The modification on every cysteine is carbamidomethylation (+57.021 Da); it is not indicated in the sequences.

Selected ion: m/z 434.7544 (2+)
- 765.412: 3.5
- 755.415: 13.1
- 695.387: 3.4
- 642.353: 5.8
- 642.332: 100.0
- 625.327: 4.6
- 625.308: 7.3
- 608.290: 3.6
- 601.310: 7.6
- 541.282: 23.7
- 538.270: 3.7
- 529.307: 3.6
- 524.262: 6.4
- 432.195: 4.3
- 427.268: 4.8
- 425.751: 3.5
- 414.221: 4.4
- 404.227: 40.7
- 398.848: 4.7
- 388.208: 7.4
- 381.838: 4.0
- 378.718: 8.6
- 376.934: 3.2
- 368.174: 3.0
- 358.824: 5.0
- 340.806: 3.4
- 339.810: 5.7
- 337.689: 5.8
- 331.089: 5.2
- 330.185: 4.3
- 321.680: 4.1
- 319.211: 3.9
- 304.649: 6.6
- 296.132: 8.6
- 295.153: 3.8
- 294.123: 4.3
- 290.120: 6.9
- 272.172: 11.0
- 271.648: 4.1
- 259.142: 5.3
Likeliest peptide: IITHGATR, probability 0.99
Calculated monoisotopic mass: 867.4926 Da | Precursor error: +1.8 ppm | Matched intensity: 55% | Bond coverage: 4 of 7 | From protein: Biotin carboxylase (BruAb1_0018, Q57FZ4) | Observed mass: 867.494 Da | Order not shown by the fragments: G5-R8
Fragment matches: y4 404.23 | y5 541.28 | y6 642.33 | y7 755.42 | y2-NH3 259.14 | y5-NH3 524.26 | y6-NH3 625.31 | parent-H2O 2+ 425.75

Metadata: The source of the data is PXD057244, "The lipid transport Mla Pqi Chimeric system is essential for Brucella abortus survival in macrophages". The analysed material came from Brucella abortus. Recorded for this sample: material: cell lysate; extract: Strep-tag affinity pull-down of MpcA (MagStrep XT beads). The digest was prepared with trypsin. Tandem mass spectra were obtained on timsTOF Pro.